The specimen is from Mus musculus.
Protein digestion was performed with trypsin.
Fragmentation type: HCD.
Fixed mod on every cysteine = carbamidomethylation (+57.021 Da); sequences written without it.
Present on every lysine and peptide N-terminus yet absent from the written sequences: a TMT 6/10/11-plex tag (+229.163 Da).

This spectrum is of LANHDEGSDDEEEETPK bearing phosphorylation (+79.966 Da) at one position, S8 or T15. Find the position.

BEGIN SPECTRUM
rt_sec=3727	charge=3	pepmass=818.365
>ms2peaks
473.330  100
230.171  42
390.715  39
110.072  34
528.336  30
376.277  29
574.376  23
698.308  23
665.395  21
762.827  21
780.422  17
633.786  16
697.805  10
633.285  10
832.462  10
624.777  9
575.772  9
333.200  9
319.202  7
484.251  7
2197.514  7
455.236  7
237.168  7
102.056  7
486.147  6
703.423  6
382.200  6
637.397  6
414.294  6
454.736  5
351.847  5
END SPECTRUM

On the basis of y3 at 574.376, y4 at 703.423 and y5 at 832.462, the site that fits is S8, not T15. Position of the modification: S8. Written out: LANHDEGS[Phospho]DDEEEETPK.

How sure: 99%
Annotated peaks: imm(E) (102.056), imm(H) (110.072), intact tag (230.171), y2^2 (237.168), b4^2 (333.200), y1 (376.277), b5-17^2 (382.200), b5^2 (390.715), b2 (414.294), b6^2 (455.236), y2 (473.330), b3 (528.336), y3 (574.376), b9-98^2 (575.772), b10-98^2 (633.285), a4 (637.397), b4 (665.395), b11-98^2 (697.805), y4 (703.423), b5 (780.422), y5 (832.462)